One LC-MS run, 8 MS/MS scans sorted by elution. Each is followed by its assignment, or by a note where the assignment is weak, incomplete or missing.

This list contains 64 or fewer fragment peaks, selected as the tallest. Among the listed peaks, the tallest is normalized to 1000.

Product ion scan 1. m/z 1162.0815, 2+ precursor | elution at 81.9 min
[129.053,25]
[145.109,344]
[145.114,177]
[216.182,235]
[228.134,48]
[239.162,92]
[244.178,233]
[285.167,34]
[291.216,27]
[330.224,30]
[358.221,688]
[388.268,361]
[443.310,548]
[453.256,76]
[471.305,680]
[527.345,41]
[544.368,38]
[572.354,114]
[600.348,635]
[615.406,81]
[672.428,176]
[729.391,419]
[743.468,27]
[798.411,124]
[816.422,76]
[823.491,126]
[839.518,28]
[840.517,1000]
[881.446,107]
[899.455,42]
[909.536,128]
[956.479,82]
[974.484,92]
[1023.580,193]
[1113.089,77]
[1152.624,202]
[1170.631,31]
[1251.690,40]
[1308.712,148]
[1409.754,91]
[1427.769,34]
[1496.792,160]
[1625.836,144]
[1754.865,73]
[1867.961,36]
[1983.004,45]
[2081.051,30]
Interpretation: [iTRAQ4plex]-VNLEESTGVENS[Phospho]PAGARPK[iTRAQ4plex] (very high)
Modifications: an iTRAQ 4-plex tag on the N-terminus, phosphorylation on S12 and an iTRAQ 4-plex tag on K19
Precursor mass error: +1.0 ppm
Species: Mus musculus
Matched peaks: 840.517 = y7; 358.221 = b2; 471.305 = b3; 600.348 = b4; 443.310 = a3; 729.391 = b5; 388.268 = y2; 145.109 = cleaved tag; 216.182 = a1; 244.178 = b1; 1152.624 = y10-H3PO4; 1023.580 = y9-H3PO4; 672.428 = y5; 1496.792 = y14-H3PO4; 1308.712 = y12-H3PO4; 1625.836 = y15-H3PO4; 909.536 = y8-H3PO4; 823.491 = y7-NH3; 798.411 = b6-H2O; 572.354 = a4; 974.484 = b8; 1409.754 = y13-H3PO4; 956.479 = b8-H2O; 615.406 = y4; 1113.089 = p-H3PO4++; 816.422 = b6; 453.256 = PAGAR internal; 1754.865 = y16-H3PO4; 228.134 = NL internal; 899.455 = b7-H2O; 527.345 = y3-NH3; 1251.690 = y11-H3PO4; 544.368 = y3; 1867.961 = y17-H3PO4; 285.167 = GAR internal; 330.224 = a2; 743.468 = y6; 291.216 = y1

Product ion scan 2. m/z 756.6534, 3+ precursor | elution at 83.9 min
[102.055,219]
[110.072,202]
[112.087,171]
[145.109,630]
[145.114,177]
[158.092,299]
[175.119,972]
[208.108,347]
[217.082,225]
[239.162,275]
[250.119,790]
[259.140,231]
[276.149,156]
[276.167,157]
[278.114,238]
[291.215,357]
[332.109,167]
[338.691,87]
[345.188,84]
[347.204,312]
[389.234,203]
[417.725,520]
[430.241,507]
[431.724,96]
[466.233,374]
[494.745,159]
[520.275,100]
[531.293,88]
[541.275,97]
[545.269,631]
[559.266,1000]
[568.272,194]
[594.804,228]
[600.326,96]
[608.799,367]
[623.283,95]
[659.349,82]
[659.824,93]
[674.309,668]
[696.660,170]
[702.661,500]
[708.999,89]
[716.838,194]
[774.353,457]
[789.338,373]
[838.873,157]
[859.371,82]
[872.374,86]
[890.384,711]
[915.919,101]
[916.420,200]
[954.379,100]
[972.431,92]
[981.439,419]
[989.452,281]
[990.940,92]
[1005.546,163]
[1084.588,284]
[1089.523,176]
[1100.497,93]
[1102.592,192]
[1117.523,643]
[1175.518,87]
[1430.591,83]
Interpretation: [iTRAQ4plex]-MLMRGES[Phospho]GEVTDDEM[Oxidation]ATR (very high)
Modifications: an iTRAQ 4-plex tag on the N-terminus, phosphorylation on S7 and oxidation on M15
Precursor mass error: -0.3 ppm
Species: Mus musculus
Matched peaks: 559.266 = b9-H3PO4++; 175.119 = y1; 890.384 = y8-CH4SO; 674.309 = y6-CH4SO; 1117.523 = b9-H3PO4; 145.109 = cleaved tag; 430.241 = y4-CH4SO; 774.353 = b13-H3PO4++; 466.233 = b7-H3PO4++; 789.338 = y7-CH4SO; 608.799 = b10-H3PO4++; 347.204 = y3; 158.092 = y1-NH3; 989.452 = y9-CH4SO; 259.140 = y2-NH3; 102.055 = E immonium; 389.234 = b2; 716.838 = b12-H3PO4++; 112.087 = R-NH3 immonium; 332.109 = TDD internal; 494.745 = b8-H3PO4++; 276.167 = y2; 838.873 = b14-H3PO4++; 276.149 = b1; 520.275 = b3; 954.379 = y8; 431.724 = b6++; 623.283 = y5; 1175.518 = y11-CH4SO; 338.691 = b4++; 659.349 = b4-NH3

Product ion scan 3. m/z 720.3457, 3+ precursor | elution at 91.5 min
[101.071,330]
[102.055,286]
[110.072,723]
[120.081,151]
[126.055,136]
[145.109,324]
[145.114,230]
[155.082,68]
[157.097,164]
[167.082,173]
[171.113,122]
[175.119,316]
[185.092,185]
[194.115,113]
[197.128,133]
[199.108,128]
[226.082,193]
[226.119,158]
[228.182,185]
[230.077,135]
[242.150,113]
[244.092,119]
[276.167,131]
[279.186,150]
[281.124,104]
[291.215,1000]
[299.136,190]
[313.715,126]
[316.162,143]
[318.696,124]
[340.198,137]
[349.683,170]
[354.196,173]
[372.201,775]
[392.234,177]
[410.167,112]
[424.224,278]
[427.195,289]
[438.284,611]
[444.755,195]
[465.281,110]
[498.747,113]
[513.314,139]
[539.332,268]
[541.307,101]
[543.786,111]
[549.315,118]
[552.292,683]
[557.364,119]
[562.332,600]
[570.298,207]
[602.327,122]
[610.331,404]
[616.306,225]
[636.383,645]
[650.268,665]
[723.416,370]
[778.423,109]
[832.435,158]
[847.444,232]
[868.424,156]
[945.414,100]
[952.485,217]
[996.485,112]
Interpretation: [iTRAQ4plex]-TGS[Phospho]PTPSNQLNDSPTFK[iTRAQ4plex] (high)
Modifications: an iTRAQ 4-plex tag on the N-terminus, phosphorylation on S3 and an iTRAQ 4-plex tag on K17
Precursor mass error: -1.6 ppm
Species: Mus musculus
Matched peaks: 291.215 = y1; 372.201 = b3-H3PO4; 650.268 = b5-H2O; 636.383 = y4; 438.284 = y2; 723.416 = y5; 101.071 = Q immonium; 145.109 = cleaved tag; 427.195 = PSNQ internal; 539.332 = y3; 952.485 = y7; 570.298 = b5-H3PO4; 299.136 = PSN internal; 868.424 = b8-H3PO4; 120.081 = F immonium; 318.696 = y4++; 996.485 = b9-H3PO4; 281.124 = PSN-H2O internal

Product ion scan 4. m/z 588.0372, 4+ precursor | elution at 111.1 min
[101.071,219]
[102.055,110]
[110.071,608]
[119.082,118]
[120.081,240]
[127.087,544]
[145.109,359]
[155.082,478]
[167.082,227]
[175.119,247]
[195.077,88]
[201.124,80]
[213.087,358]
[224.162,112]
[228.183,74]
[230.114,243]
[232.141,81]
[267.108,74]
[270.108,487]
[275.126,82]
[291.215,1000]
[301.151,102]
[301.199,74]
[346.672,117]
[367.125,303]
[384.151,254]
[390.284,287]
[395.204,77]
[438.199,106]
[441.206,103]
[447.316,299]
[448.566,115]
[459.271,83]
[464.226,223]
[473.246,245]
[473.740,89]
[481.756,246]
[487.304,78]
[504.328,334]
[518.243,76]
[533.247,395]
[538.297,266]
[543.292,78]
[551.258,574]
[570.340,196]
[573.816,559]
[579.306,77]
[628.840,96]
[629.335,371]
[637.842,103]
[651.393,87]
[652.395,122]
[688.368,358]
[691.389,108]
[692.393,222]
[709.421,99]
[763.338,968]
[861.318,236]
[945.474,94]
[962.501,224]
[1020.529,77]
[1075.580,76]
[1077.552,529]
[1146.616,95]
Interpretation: [iTRAQ4plex]-SYS[Phospho]SPDITQALQEEEK[iTRAQ4plex]R (low); [iTRAQ4plex]-SYSS[Phospho]PDITQALQEEEK[iTRAQ4plex]R (low)
Species: Mus musculus
Matched peaks for the leading candidate: 763.338 = b6-H3PO4; 551.258 = b4-H3PO4; 573.816 = y8++; 629.335 = y9-NH3++; 145.109 = cleaved tag; 688.368 = y10++; 447.316 = y2; 538.297 = y7++; 175.119 = y1; 481.756 = y6++; 473.246 = y6-NH3++; 861.318 = b6; 962.501 = y6; 464.226 = b3-H3PO4; 101.071 = Q immonium; 224.162 = y2++; 102.055 = E immonium; 637.842 = y9++; 301.151 = TQA internal; 628.840 = y9-H2O++; 1146.616 = y8; 945.474 = y6-NH3; 232.141 = b1; 395.204 = b2; 1075.580 = y7

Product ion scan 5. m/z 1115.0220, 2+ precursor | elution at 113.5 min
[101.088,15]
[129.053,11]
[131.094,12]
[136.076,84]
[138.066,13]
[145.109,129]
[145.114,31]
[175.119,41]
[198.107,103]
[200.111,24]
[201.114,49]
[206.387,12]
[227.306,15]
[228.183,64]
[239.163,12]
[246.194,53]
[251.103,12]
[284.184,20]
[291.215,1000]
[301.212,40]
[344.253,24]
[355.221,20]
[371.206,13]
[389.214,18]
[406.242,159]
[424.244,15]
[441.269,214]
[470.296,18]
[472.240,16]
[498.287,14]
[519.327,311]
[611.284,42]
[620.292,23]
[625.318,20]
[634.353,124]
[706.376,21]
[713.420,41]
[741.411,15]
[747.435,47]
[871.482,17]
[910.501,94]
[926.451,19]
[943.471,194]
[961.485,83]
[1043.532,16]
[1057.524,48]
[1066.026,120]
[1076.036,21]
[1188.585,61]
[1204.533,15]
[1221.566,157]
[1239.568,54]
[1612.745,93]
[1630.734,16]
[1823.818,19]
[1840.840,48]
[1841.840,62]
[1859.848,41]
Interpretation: [iTRAQ4plex]-RAS[Phospho]GSGVSDYDYLDLDK[iTRAQ4plex] (moderate); [iTRAQ4plex]-RASGS[Phospho]GVSDYDYLDLDK[iTRAQ4plex] (very low); [iTRAQ4plex]-RASGSGVS[Phospho]DYDYLDLDK[iTRAQ4plex] (very low)
Species: Mus musculus
Matched peaks for the leading candidate: 291.215 = y1; 519.327 = y3; 441.269 = b3-H3PO4; 943.471 = b9-H3PO4; 406.242 = y2; 1221.566 = b11-H3PO4; 145.109 = cleaved tag; 634.353 = y4; 1066.026 = p-H3PO4++; 910.501 = y6; 1612.745 = b14-H3PO4; 136.076 = Y immonium; 1841.840 = b16-H3PO4 isotope; 1188.585 = y8; 1840.840 = b16-H3PO4; 747.435 = y5; 611.284 = b11-H3PO4++; 301.212 = b1; 344.253 = a2; 355.221 = b2-NH3; 1823.818 = b15; 389.214 = y2-NH3; 472.240 = b9-H3PO4++; 741.411 = b7-H3PO4; 498.287 = b4-H3PO4

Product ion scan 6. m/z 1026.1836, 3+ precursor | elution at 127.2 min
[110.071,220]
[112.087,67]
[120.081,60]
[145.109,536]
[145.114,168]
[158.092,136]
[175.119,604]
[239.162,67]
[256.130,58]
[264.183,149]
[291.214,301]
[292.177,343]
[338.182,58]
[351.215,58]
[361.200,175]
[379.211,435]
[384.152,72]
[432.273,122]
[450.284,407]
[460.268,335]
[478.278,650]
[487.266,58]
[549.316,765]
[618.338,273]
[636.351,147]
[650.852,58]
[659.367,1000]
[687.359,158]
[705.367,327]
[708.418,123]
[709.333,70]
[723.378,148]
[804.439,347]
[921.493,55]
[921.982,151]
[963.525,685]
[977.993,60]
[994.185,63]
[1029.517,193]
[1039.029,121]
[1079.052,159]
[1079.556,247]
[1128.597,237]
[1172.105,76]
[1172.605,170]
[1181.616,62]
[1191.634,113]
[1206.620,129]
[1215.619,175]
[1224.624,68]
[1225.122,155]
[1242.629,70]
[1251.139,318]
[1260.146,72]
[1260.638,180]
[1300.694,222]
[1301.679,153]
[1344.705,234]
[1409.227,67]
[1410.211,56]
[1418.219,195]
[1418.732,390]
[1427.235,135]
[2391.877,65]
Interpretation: [iTRAQ4plex]-FSVASSVVSENAAGQT[Phospho]PTRPISTNLYR (moderate); [iTRAQ4plex]-FSVASSVVS[Phospho]ENAAGQTPTRPISTNLYR (very low)
Species: Mus musculus
Matched peaks for the leading candidate: 659.367 = y11++; 549.316 = b4; 963.525 = y8; 478.278 = b3; 175.119 = y1; 145.109 = cleaved tag; 379.211 = b2; 450.284 = a3; 804.439 = b7-H2O; 292.177 = b1; 460.268 = b3-H2O; 705.367 = b6-H2O; 1251.139 = y24-H3PO4++; 618.338 = b5-H2O; 1079.556 = y20-H3PO4++ isotope; 1128.597 = y21-H3PO4++; 1300.694 = y11-NH3; 1029.517 = y19-H3PO4++; 361.200 = b2-H2O; 1215.619 = y23-H3PO4++; 1172.605 = y22-H3PO4++ isotope; 1079.052 = y20-H3PO4++; 264.183 = a1; 723.378 = b6; 636.351 = b5; 158.092 = y1-NH3; 1172.105 = y22-H3PO4++; 112.087 = R-NH3 immonium; 120.081 = F immonium; 650.852 = y11-NH3++; 338.182 = y2; 351.215 = a2

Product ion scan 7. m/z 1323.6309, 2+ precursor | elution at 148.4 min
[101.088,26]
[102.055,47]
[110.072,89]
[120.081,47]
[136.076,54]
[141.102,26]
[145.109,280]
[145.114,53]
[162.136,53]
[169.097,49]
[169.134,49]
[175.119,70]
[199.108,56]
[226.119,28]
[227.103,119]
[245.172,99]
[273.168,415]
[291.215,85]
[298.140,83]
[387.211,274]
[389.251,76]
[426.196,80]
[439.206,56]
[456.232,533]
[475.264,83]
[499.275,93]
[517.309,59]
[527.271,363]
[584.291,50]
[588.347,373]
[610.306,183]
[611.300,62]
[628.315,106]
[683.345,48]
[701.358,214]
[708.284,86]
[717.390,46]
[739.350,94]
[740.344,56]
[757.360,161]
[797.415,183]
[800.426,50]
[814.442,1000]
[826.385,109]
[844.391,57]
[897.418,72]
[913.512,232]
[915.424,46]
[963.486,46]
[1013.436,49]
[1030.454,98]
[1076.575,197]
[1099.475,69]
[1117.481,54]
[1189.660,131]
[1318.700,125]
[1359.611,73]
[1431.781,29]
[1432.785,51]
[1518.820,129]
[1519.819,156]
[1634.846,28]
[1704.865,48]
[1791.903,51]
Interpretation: [iTRAQ4plex]-QNS[Phospho]ATESADSIEIYVPEAQTRL (very high)
Modifications: an iTRAQ 4-plex tag on the N-terminus and phosphorylation on S3
Precursor mass error: +4.9 ppm
Species: Mus musculus
Matched peaks: 814.442 = y7; 456.232 = b3-H3PO4; 273.168 = b1; 588.347 = y5; 527.271 = b4-H3PO4; 145.109 = cleaved tag; 387.211 = b2; 913.512 = y8; 1076.575 = y9; 797.415 = y7-NH3; 757.360 = b6-H3PO4; 1519.819 = y13 isotope; 1189.660 = y10; 1518.820 = y13; 1318.700 = y11; 227.103 = PE internal; 628.315 = b5-H3PO4; 245.172 = a1; 1030.454 = b9-H3PO4; 708.284 = b5-H2O; 298.140 = PEA internal; 426.196 = PEAQ internal; 389.251 = y3; 1359.611 = b12-H3PO4; 517.309 = y4; 844.391 = b7-H3PO4; 199.108 = PE-CO internal; 136.076 = Y immonium; 1117.481 = b10-H3PO4; 1791.903 = y16; 683.345 = PEAQTR internal; 102.055 = E immonium; 717.390 = y6; 915.424 = b8-H3PO4; 1431.781 = y12

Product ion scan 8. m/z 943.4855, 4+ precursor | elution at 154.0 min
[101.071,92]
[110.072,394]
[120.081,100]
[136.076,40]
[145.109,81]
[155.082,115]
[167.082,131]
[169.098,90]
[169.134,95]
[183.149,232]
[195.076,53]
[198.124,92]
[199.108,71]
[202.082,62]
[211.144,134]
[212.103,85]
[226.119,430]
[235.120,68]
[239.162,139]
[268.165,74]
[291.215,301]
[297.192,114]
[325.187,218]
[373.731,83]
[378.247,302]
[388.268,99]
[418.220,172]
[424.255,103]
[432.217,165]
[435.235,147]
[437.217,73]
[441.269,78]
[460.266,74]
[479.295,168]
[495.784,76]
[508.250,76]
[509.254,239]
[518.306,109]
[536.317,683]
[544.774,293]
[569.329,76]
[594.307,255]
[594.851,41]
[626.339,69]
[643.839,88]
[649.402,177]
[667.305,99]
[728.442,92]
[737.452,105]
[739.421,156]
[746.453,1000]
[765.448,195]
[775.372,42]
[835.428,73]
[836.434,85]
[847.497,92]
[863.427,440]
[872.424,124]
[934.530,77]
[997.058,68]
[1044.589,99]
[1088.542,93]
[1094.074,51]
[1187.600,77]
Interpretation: [iTRAQ4plex]-RAS[Phospho]AGPVPGAVVIAEGLHPSLPS[Phospho]PTGNSTPLGTSK[iTRAQ4plex] (moderate); [iTRAQ4plex]-RAS[Phospho]AGPVPGAVVIAEGLHPSLPSPT[Phospho]GNSTPLGTSK[iTRAQ4plex] (very low); [iTRAQ4plex]-RAS[Phospho]AGPVPGAVVIAEGLHPS[Phospho]LPSPTGNSTPLGTSK[iTRAQ4plex] (very low)
Species: Mus musculus
Matched peaks for the leading candidate: 746.453 = y6; 536.317 = y4; 863.427 = b7; 226.119 = AGP internal; 110.072 = H immonium; 378.247 = y2; 291.215 = y1; 544.774 = b10++; 594.307 = b11++; 509.254 = b9++; 183.149 = LP-CO internal; 325.187 = AGPV internal; 765.448 = b7-H3PO4; 649.402 = y5; 479.295 = y3; 432.217 = b7++; 435.235 = LHPS internal; 211.144 = LP internal; 155.082 = GP internal; 518.306 = y4-H2O; 424.255 = y7++; 667.305 = b5; 1088.542 = b10; 728.442 = y6-H2O; 847.497 = y7; 643.839 = b12++; 373.731 = y6++; 145.109 = cleaved tag; 441.269 = b3-H3PO4; 934.530 = y8; 1187.600 = b11; 495.784 = b10-H3PO4++; 569.329 = b5-H3PO4; 460.266 = b9-H3PO4++; 268.165 = PLG internal; 437.217 = EGLH internal; 835.428 = a7; 199.108 = PT internal; 235.120 = HP internal; 997.058 = b20-H3PO4++; 202.082 = NS internal; 1094.074 = b21-NH3++; 775.372 = y14-H2O++; 594.851 = b12-H3PO4++

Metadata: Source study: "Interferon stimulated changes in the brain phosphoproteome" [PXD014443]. Organism of origin: Mus musculus. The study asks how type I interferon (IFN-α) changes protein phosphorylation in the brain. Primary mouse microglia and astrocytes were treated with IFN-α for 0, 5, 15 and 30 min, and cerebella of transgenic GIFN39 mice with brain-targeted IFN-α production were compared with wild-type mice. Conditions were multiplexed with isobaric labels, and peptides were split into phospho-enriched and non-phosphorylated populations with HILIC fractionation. The sample: material: primary astrocytes; extract: singly phosphorylated peptides; fraction: 2. Proteolysis was carried out with trypsin. Data were collected on Q Exactive.